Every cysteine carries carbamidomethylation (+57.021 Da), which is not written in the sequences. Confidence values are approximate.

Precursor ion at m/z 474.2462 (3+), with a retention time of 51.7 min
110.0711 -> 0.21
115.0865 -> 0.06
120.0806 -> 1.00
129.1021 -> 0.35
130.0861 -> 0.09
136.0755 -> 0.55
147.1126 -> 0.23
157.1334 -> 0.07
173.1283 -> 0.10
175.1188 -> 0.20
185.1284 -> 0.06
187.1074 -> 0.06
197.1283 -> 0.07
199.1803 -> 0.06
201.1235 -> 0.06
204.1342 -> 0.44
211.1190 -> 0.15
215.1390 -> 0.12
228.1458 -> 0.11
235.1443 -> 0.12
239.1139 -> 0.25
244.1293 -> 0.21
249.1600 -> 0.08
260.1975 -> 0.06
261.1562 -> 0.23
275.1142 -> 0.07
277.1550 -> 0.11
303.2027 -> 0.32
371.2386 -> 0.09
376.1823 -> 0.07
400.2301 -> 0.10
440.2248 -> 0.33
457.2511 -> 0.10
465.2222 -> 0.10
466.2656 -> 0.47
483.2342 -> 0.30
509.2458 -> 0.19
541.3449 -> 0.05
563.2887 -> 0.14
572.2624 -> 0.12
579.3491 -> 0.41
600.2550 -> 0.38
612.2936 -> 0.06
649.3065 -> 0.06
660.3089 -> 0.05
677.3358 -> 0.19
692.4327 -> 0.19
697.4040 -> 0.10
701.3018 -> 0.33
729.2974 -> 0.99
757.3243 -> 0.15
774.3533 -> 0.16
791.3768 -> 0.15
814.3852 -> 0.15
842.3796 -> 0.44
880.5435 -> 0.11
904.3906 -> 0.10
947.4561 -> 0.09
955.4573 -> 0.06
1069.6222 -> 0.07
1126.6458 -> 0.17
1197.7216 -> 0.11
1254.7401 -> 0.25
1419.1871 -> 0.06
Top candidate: ARPDCELIYVGK - almost certain, 99%
Modified residues: only the fixed ones; Elemental formula: C62H101N17O19S; Theoretical neutral mass: 1419.7180 Da; Mass error: -0.9 ppm; Explained intensity: 52%; Termini: one end was not made by the enzyme
Peak annotations:
y1	147.1126
y2	204.1342
y3	303.2027
y4	466.2656
y5	579.3491
y6	692.4327
b2	228.1458
b4	440.2248
b5	600.2550
b6	729.2974
b7	842.3796
b8	955.4573
y1-H2O	129.1021
y1-NH3	130.0861
y2-NH3	187.1074
b2-NH3	211.1190
a5	572.2624
a6	701.3018
a7	814.3852
internal IY-CO	249.1600
internal IY	277.1550
imm Y	136.0755

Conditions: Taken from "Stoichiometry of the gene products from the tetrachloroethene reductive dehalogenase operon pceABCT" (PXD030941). Proteins were cut into peptides with trypsin. The instrument in this experiment was Orbitrap Exploris 480.